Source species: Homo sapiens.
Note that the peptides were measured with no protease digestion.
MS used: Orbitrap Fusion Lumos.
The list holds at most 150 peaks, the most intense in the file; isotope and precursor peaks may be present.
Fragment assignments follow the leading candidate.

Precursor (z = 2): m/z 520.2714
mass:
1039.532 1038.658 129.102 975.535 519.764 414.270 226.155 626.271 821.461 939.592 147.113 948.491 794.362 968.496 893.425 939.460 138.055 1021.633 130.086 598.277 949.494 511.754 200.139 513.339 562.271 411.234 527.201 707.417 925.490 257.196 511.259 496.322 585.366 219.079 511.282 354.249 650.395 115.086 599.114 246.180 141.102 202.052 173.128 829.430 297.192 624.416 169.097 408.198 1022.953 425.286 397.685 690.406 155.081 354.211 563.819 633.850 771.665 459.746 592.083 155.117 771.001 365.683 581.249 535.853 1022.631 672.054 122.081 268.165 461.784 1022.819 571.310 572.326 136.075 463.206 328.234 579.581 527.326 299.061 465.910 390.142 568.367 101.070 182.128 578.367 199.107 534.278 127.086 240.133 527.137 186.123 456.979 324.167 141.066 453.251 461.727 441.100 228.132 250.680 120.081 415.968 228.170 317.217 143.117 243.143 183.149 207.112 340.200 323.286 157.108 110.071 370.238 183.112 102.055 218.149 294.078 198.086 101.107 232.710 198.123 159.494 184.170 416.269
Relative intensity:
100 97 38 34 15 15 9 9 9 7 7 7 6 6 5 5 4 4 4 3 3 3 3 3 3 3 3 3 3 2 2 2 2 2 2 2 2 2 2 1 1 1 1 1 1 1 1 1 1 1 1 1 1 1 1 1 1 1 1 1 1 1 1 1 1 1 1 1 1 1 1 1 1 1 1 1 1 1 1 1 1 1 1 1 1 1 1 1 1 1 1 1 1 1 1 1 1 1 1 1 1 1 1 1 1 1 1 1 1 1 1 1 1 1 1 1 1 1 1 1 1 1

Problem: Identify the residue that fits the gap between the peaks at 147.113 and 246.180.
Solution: The observed gap, 99.067, agrees with the residue mass of valine (V), 99.068.

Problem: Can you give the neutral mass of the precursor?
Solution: Computed: 1038.528 Da. Method: (m/z − 1.00728) × 2.

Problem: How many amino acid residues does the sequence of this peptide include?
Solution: Peptide length = 10 residues.

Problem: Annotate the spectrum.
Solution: 101.11 -> imm K | 110.07 -> imm H | 129.10 -> y1-H2O | 130.09 -> y1-NH3 | 147.11 -> y1 | 155.08 -> b2-CH4SO | 219.08 -> b2 | 228.17 -> y2-H2O | 246.18 -> y2 | 317.22 -> y3 | 354.21 -> y7²⁺ | 390.14 -> b4 | 397.69 -> b8²⁺ | 411.23 -> y8²⁺ | 414.27 -> y4 | 463.21 -> b5-CH4SO | 511.26 -> precursor-H2O²⁺ | 511.75 -> precursor-NH3²⁺ | 513.34 -> y5 | 527.20 -> b5 | 562.27 -> b6-CH4SO | 598.28 -> a6 | 626.27 -> b6 | 650.40 -> y6 | 707.42 -> y7 | 794.36 -> b8 | 821.46 -> y8 | 829.43 -> b9-CH4SO | 893.43 -> b9 | 968.50 -> y9 | 1039.53 -> precursor

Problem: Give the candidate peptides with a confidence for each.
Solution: AM[+15.9949]NGHVPAVK
Posterior probability: 99%

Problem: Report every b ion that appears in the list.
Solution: b2, b4, b5, b6, b8 and b9.

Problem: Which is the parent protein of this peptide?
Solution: Ankyrin repeat and KH domain-containing protein 1 (ANKHD1, Q8IWZ3), residues 1198 to 1207.

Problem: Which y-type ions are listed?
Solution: y1, y2, y3, y4, y5, y6, y7, y8 and y9.